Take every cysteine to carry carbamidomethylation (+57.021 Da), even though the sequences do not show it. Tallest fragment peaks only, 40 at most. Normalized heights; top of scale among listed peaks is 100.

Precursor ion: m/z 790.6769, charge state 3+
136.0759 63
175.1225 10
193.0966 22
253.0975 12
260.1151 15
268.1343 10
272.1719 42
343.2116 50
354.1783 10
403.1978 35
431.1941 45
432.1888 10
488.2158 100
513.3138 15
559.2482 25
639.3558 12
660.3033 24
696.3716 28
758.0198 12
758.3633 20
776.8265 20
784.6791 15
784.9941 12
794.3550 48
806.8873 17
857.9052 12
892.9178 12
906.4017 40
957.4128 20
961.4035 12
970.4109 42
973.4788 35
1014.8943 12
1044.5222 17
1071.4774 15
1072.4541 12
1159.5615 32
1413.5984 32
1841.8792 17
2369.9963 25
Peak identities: 136.0759 immonium Y, 193.0966 b2-H2O, 268.1343 b3, 272.1719 y2, 343.2116 y3, 403.1978 a4, 431.1941 b4, 488.2158 b5, 513.3138 y5, 559.2482 b6, 639.3558 y7-H3PO4, 660.3033 b7, 696.3716 y8-H3PO4, 758.0198 precursor-H3PO4^3, 776.8265 y16^2, 784.6791 precursor-H2O^3, 784.9941 precursor-NH3^3, 794.3550 y8, 806.8873 y18-H3PO4^2, 892.9178 y20-H3PO4^2, 906.4017 y19^2, 957.4128 y9, 961.4035 y21-H2O^2, 970.4109 y21^2, 973.4788 y11-H3PO4, 1044.5222 y12-H3PO4, 1071.4774 y11, 1159.5615 y13-H3PO4, 1413.5984 b16, 1841.8792 y21-H3PO4
Proposed sequence: (-17.03)-QVGYGATGTGTHDAGGYGGS(+79.97)GIAPR
ID confidence: firm
Mods: cyclisation to pyroglutamate on the N-terminus and phosphorylation on S20
Elemental formula: C97H145N30O38P
Monoisotopic mass: 2369.0074 Da
Precursor mass error: +0.6 ppm
Precursor neutral mass: 2369.009 Da
Stretches of unproven order: Q1-G3, G8-T9, G10-A14, G18-S20, G21-I22, P24-R25

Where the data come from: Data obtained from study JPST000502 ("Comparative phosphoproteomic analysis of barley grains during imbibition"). Conditions of this sample: organism: Hordeum vulgare; strain: Golden Promise; material: embryo; extract: phosphopeptide enrichment (HAMMOC, titania). Protease: trypsin. The measurements were made on TripleTOF 5600.